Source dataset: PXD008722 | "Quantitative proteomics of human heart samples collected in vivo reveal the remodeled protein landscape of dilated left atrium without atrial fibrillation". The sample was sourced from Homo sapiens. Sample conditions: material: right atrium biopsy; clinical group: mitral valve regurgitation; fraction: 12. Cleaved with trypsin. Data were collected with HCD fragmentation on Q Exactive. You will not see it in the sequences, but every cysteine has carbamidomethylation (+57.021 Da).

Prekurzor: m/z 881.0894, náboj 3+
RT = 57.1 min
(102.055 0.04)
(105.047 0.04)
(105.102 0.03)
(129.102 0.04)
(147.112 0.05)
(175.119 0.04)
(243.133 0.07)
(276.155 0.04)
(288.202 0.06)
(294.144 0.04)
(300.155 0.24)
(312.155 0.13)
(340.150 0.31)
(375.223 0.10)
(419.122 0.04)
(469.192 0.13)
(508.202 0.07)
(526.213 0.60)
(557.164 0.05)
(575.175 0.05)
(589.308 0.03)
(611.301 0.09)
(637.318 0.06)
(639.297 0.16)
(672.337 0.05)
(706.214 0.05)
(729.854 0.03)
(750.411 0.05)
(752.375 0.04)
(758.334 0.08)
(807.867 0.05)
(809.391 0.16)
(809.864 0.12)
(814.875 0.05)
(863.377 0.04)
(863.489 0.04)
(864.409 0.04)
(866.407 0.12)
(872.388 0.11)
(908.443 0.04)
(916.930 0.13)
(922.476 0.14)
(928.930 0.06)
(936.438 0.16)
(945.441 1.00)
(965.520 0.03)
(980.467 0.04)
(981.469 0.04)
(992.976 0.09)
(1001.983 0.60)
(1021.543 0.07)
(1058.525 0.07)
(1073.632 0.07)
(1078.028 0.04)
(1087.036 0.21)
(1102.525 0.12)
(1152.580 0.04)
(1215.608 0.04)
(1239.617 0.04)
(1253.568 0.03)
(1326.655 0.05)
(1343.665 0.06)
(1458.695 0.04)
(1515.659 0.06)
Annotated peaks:
- 102.055: Imm-E
- 129.102: y1-18
- 147.112: y1
- 243.133: internal-LE
- 276.155: y2
- 300.155: internal-LEG
- 312.155: a3
- 340.150: b3
- 375.223: y3
- 469.192: b4
- 508.202: b5-18
- 526.213: b5
- 611.301: a6
- 637.318: y5
- 639.297: b6
- 672.337: y11^2+
- 729.854: y12^2+
- 752.375: b7
- 809.864: y13^2+
- 866.407: y14^2+
- 908.443: y7
- 916.930: y15^2+
- 936.438: y16-18^2+
- 945.441: y16^2+
- 992.976: y17-18^2+
- 1001.983: y17^2+
- 1058.525: y18^2+
- 1078.028: y19-18^2+
- 1087.036: y19^2+
- 1102.525: y9
- 1215.608: y10
- 1343.665: y11
- 1458.695: y12
Potential peptides:
1. [Gln->pyro-Glu]-QDLEGLIGTLCDQIGHRDFDVEK (prob. 99%)
Formula: C113H177N31O40S
Matched intensity: 75%
Backbone bonds with an ion: 17 of 22
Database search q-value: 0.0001
From protein: Unconventional myosin-XVIIIb (MYO18B, Q8IUG5)
Location: 1776-1798
Residues the ladder does not order: Q1-L3, G15-H16, R17-D18, F19-D20